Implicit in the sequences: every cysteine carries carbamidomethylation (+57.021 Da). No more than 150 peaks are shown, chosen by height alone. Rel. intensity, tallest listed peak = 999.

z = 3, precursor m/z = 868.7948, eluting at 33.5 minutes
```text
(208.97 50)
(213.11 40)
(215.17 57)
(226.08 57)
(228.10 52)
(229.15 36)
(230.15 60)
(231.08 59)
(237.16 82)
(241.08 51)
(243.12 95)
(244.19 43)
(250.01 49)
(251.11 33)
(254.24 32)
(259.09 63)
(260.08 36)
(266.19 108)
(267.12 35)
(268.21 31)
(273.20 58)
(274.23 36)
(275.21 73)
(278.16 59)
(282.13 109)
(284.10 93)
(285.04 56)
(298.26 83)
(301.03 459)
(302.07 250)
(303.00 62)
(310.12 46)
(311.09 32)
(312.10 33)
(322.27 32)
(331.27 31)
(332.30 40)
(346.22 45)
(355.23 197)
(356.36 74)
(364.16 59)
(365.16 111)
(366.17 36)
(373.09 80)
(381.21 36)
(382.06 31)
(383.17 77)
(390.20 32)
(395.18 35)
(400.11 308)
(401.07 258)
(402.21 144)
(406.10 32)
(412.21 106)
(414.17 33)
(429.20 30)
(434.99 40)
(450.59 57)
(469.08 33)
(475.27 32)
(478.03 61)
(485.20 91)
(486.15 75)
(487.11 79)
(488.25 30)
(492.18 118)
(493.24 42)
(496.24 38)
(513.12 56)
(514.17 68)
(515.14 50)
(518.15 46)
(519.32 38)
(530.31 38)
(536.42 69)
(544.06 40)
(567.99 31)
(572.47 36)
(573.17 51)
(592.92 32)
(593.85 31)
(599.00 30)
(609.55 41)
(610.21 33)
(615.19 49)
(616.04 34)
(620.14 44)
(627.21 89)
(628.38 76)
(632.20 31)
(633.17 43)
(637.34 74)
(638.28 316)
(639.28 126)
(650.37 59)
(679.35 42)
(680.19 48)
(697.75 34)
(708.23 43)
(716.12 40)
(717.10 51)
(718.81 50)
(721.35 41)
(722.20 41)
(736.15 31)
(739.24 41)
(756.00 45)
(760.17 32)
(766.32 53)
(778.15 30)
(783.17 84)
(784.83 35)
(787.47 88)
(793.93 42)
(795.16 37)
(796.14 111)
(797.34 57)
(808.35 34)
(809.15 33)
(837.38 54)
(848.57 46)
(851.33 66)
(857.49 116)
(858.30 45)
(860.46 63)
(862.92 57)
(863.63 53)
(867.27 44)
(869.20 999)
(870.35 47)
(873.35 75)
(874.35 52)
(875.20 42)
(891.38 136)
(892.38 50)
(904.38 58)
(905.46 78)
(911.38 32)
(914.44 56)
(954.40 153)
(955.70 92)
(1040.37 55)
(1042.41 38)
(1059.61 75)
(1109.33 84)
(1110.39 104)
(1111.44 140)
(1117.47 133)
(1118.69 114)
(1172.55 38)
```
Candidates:
* EENYNKLPAITLTYSTKPEHKK (prob. 0.99)
Error: +1.2 ppm | Cleavages seen: 13 of 21 | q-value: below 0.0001 | Protein match: Dipeptide-binding protein DppE (dppE, P26906) | Protein positions: 381-402 | Observed mass: 2603.363 Da | Stretches of unproven order: Y4-K6, P8-A9, L12-T13, S15-T16, P18-E19
Peak labels: b2 at 259.09; y2 at 275.21; b3 at 373.09; y3-NH3 at 395.18; y3 at 412.21; b4-H2O at 518.15; b9++ at 530.31; b5-H2O at 632.20; b5-NH3 at 633.17; b11++ at 637.34; y5 at 638.28; y5 isotope at 639.28; y12++ at 717.10; b6-H2O at 760.17; y6 at 766.32; b6 at 778.15; y15++ at 857.49; b7-H2O at 873.35; b7 at 891.38; b7 isotope at 892.38; y8 at 954.40; b9-NH3 at 1042.41; y9 at 1117.47; b10 at 1172.55

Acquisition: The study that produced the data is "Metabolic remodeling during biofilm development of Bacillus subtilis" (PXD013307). The specimen is from Bacillus subtilis subsp. subtilis NCIB 3610 = ATCC 6051 = DSM 10. Sample details: strain: NCIB 3610; material: pellicle biofilm cells; time: 32 h. Enzyme used for proteolysis: trypsin. Fragmentation was carried out by HCD. Fragment m/z values are accurate only to about 0.5.